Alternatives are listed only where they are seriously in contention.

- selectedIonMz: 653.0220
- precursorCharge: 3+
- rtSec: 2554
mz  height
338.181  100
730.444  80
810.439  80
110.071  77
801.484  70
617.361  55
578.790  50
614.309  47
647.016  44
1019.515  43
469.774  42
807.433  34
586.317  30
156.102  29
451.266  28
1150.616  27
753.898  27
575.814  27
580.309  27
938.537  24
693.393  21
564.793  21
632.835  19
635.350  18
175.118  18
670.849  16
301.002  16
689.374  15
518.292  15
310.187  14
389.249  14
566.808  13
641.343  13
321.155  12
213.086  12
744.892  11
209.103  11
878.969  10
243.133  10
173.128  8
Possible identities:
1. K(lac)HLEINPDHAIVETLR [90%]
Chemical formula: C86H141N25O27
Residues whose order the peaks leave open: P7-D8, T14-L15
Identified fragments: H immonium 110.071 | a1 173.128 | y1 175.118 | internal HA 209.103 | internal PD 213.086 | internal LE 243.133 | a2 310.187 | b2-NH3 321.155 | b2 338.181 | y3 389.249 | b3 451.266 | y8²⁺ 469.774 | y4 518.292 | y10-H2O²⁺ 566.808 | y10²⁺ 575.814 | b9²⁺ 578.790 | b4 580.309 | y15³⁺ 586.317 | b10²⁺ 614.309 | y5 617.361 | y11²⁺ 632.835 | parent-H2O³⁺ 647.016 | b11²⁺ 670.849 | y12²⁺ 689.374 | b5 693.393 | y6 730.444 | y13-H2O²⁺ 744.892 | y13²⁺ 753.898 | y7 801.484 | b6 807.433 | y14²⁺ 810.439 | y15²⁺ 878.969 | y8 938.537 | b8 1019.515 | y10 1150.616

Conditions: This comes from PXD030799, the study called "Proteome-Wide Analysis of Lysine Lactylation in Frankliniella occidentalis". The sample was prepared from Frankliniella sp. BIOUG14947-G11. Conditions of this sample: material: whole insect; extract: anti-lactyllysine immunoaffinity enrichment. Proteins were digested with trypsin. Measured on Q Exactive HF (HCD).